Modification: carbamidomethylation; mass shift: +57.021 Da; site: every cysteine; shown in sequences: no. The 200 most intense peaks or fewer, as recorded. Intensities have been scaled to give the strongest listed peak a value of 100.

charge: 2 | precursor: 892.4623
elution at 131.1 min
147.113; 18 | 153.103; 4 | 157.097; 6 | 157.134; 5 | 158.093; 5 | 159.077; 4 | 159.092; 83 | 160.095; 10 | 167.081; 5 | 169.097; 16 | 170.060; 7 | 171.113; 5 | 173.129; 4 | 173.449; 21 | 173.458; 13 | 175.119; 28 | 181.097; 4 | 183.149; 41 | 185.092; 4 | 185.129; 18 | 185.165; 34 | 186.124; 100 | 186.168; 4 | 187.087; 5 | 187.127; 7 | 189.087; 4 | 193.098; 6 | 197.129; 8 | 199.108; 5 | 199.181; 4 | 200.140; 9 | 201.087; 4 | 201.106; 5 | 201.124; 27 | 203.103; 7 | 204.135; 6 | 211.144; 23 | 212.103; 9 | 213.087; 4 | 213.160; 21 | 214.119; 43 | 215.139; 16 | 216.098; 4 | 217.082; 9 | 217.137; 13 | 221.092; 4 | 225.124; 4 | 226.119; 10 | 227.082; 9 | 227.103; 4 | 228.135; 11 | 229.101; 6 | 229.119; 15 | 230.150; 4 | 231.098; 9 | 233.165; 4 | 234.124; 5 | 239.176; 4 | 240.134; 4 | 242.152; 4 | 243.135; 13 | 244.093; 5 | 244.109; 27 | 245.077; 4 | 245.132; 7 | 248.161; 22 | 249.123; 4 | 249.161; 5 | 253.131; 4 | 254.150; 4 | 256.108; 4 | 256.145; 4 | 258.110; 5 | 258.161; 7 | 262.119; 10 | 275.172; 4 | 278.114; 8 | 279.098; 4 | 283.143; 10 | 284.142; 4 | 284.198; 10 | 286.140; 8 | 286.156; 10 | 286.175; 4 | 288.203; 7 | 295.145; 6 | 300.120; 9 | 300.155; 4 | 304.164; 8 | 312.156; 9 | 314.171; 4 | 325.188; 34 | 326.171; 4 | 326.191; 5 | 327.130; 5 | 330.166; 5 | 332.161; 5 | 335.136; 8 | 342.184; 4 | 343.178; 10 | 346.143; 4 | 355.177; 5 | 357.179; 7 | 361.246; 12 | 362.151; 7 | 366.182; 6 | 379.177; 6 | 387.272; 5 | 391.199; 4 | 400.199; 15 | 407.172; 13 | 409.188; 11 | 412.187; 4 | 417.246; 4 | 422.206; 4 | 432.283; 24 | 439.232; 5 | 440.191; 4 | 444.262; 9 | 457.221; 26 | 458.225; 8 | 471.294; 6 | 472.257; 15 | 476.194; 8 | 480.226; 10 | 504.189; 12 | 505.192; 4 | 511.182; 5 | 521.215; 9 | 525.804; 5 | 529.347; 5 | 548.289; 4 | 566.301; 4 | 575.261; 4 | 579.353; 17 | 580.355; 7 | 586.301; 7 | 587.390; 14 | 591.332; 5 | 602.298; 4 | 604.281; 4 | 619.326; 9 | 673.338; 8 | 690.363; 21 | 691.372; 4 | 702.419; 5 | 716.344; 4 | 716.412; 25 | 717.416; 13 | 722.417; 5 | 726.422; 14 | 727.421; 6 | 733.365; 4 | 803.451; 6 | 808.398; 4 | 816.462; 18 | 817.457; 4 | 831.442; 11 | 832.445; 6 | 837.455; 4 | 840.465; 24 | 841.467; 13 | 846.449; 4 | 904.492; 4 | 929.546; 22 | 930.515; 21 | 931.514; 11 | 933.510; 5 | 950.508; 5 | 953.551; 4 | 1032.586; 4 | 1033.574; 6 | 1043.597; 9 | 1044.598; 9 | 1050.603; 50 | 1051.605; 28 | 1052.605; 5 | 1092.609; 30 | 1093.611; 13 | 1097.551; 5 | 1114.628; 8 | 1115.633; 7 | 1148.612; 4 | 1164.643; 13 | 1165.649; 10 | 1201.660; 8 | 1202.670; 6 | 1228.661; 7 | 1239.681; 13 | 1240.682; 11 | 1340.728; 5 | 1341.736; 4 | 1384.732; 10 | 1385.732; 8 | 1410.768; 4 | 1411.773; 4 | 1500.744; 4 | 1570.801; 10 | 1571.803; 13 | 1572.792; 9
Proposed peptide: NVWGYNPINFFALTK
Confidence: 99%
Modifications: none | Chemical formula: C87H122N20O21 | Calculated mass: 1782.9093 Da | Precursor error: +0.4 ppm | Matched intensity: 39% | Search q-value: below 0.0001 | Taxon: Fusobacterium nucleatum | Observed mass: 1782.910 Da | Stretches of unproven order: N1-V2
What each peak is: y1 = 147.113, immonium W = 159.092, immonium W 13C = 160.095, a2 = 186.124, a2 13C = 187.127, b2 = 214.119, y2-H2O = 230.150, y2 = 248.161, ALT internal = 286.175, NPI internal = 325.188, NPI internal 13C = 326.191, GYN internal = 335.136, VWG internal = 343.178, y3 = 361.246, FFA internal = 366.182, b3 = 400.199, WGY internal = 407.172, NFF internal = 409.188, y4 = 432.283, NPIN internal = 439.232, b4-NH3 = 440.191, b4 = 457.221, b4 13C = 458.225, PINF internal = 472.257, NFFA internal = 480.226, WGYN internal = 521.215, y9²⁺ = 525.804, y5 = 579.353, y5 13C = 580.355, PINFF internal = 619.326, PINFFA internal = 690.363, PINFFA internal 13C = 691.372, y6 = 726.422, y6 13C = 727.421, y7 = 840.465, y7 13C = 841.467, y8 = 953.551, y9-H2O = 1032.586, y9-NH3 = 1033.574, y9 = 1050.603, y9 13C = 1051.605, y9 13C2 = 1052.605, y10 = 1164.643, y10 13C = 1165.649, y12 = 1384.732, y12 13C = 1385.732, y13 = 1570.801, y13 13C = 1571.803

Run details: Source species: Fusobacterium nucleatum subsp. nucleatum ATCC 23726. The sample: strain: ATCC 23726; material: cells; genome: NZ_CP028109.1. Protein cleavage by trypsin. Acquired on Orbitrap Fusion with HCD.